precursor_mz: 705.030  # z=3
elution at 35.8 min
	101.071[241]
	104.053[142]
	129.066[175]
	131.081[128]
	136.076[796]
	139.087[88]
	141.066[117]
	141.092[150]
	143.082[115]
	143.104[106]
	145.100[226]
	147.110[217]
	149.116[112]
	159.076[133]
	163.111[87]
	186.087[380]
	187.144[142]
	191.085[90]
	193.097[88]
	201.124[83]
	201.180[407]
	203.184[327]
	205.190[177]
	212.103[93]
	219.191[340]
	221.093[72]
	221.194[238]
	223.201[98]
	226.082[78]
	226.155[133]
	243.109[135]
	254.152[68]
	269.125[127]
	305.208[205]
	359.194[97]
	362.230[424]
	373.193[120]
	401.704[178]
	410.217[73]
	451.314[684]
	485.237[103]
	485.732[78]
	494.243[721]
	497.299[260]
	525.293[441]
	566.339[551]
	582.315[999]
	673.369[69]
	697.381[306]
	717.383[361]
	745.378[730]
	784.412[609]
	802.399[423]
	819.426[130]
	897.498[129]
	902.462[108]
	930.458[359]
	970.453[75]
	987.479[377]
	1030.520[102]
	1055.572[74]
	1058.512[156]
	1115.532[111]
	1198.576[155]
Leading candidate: [iTRAQ8plex]-GYGYGQGAGTLSMDK[iTRAQ8plex]
Match probability: 99%
Modified residues: an iTRAQ 8-plex tag on the N-terminus and an iTRAQ 8-plex tag on K15
Matched intensity: 66%
Cleavages seen: 14 of 14
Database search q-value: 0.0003
Observed mass: 2112.068 Da
Order not shown by the fragments: none
Assigned peaks: 101.071 immonium Q; 104.053 immonium M; 129.066 int GA; 131.081 int GT-CO; 136.076 immonium Y; 141.066 int GT-H2O; 159.076 int GT; 186.087 int GQ; 201.124 int LS; 243.109 int GQG; 305.208 cleaved tag; 362.230 b1; 451.314 y1; 497.299 a2; 525.293 b2; 566.339 y2; 582.315 b3; 697.381 y3; 717.383 a4; 745.378 b4; 784.412 y4; 802.399 b5; 897.498 y5; 902.462 a6; 930.458 b6; 970.453 b7-NH3; 987.479 b7; 1030.520 a8; 1055.572 y7; 1058.512 b8; 1115.532 b9; 1198.576 b10-H2O

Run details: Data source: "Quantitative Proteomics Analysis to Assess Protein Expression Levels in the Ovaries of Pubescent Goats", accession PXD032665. Species sampled: Capra hircus. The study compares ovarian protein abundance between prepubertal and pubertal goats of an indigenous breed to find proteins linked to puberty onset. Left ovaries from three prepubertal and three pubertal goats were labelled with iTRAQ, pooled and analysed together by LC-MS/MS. Digestion enzyme: trypsin. Instrument used: Q Exactive HF.